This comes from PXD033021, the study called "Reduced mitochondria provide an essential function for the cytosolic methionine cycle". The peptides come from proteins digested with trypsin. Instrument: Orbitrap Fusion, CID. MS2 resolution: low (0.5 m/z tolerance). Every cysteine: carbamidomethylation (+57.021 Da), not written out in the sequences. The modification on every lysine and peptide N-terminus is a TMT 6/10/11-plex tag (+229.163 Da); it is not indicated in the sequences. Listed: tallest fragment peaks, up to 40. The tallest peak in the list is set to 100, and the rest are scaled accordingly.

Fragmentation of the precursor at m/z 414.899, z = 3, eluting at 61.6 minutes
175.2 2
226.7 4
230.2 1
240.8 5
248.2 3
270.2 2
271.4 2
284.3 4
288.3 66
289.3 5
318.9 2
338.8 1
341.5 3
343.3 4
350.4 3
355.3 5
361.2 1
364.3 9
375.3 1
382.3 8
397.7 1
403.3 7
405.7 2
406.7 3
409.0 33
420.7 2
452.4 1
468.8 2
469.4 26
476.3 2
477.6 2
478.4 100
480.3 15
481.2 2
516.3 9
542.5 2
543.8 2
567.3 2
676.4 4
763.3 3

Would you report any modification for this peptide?
Modifications to report: none.

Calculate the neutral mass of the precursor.
Neutral mass = 3 × (m/z − 1.00728) = 1241.675 Da.

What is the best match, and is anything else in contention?
#1 LHSCIDLR (firm, 99%)

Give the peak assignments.
y(1) (175.2); b(2)++ (240.8); b(3)++ (284.3); y(2) (288.3); b(1) (343.3); b(4)-H2O++ (355.3); b(4)++ (364.3); y(6)++ (382.3); y(3) (403.3); prec-H2O+++ (409.0); b(6)-H2O++ (469.4); b(6)++ (478.4); b(2) (480.3); b(2) iso1 (481.2); y(4) (516.3); b(3) (567.3); y(5) (676.4); y(6) (763.3)

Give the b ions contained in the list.
b1, b2, b3, b4 and b6.

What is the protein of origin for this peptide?
Dynein heavy chain 5 (PAPYR_5946, A0ABQ8UM14), residues 411 to 418.

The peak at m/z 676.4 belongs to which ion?
Peak m/z 676.4 -> y(5): the last 5 residues (CIDLR), charge 1+.